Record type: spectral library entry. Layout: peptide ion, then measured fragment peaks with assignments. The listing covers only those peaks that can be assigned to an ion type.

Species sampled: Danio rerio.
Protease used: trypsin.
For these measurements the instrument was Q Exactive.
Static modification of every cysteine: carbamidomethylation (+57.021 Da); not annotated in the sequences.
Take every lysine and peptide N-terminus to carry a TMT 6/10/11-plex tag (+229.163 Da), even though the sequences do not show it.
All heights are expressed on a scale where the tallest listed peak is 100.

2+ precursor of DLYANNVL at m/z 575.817
BEGIN PEAKS
[136.0760, 43] <Imm-Y>
[230.1705, 34] <cleaved tag>
[345.1971, 74] <b1>
[430.2859, 20] <a2>
[458.2811, 90] <b2>
[593.3510, 30] <a3>
[621.3457, 100] <b3>
[664.3893, 12] <a4>
[692.3818, 49] <b4>
[778.4306, 8] <a5>
[806.4250, 46] <b5>
END PEAKS
Assignment confidence: near certain, 98%

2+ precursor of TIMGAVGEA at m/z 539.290
BEGIN PEAKS
[102.0555, 31] <Imm-E>
[159.0766, 15] <internal GE-CO>
[187.0717, 31] <internal GE>
[201.0871, 13] <y2-H2O>
[230.1703, 90] <cleaved tag>
[331.2174, 31] <b1>
[444.3018, 31] <b2>
[575.3431, 17] <b3>
[632.3645, 100] <b4>
[675.4072, 44] <a5>
[703.4026, 76] <b5>
END PEAKS
Assignment confidence: near certain, 99%

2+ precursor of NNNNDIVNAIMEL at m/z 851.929
BEGIN PEAKS
[104.0534, 6] <Imm-M>
[186.0875, 6] <internal NA>
[230.1699, 4] <cleaved tag>
[233.0957, 7] <internal ME-CO>
[243.1340, 7] <y2-H2O>
[261.0908, 7] <internal ME>
[285.1554, 7] <internal VNA>
[344.2125, 5] <b1>
[784.3442, 7] <b5-NH3>
[801.3704, 100] <b5>
[914.4528, 34] <b6>
[1013.5161, 13] <b7>
[1127.5708, 7] <b8>
[1198.6022, 9] <b9>
END PEAKS
Assignment confidence: near certain, 99%

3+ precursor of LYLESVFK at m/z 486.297
BEGIN PEAKS
[120.0813, 27] <Imm-F>
[230.1704, 80] <cleaved tag>
[343.2550, 67] <b1>
[376.2762, 77] <y1>
[506.3180, 78] <b2>
[523.3431, 100] <y2>
[619.4019, 56] <b3>
[748.4458, 26] <b4>
END PEAKS
Assignment confidence: near certain, 99%

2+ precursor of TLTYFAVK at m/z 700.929
BEGIN PEAKS
[120.0812, 19] <Imm-F>
[136.0758, 12] <Imm-Y>
[230.1705, 100] <cleaved tag>
[303.2230, 12] <a1>
[331.2186, 23] <b1>
[376.2761, 37] <y1>
[444.3025, 16] <b2>
[475.3442, 13] <y2>
[545.3497, 20] <b3>
[546.3826, 14] <y3>
[680.4213, 6] <a4>
[693.4501, 15] <y4>
[708.4118, 12] <b4>
[855.4780, 20] <b5>
[926.5204, 13] <b6>
END PEAKS
Assignment confidence: near certain, 99%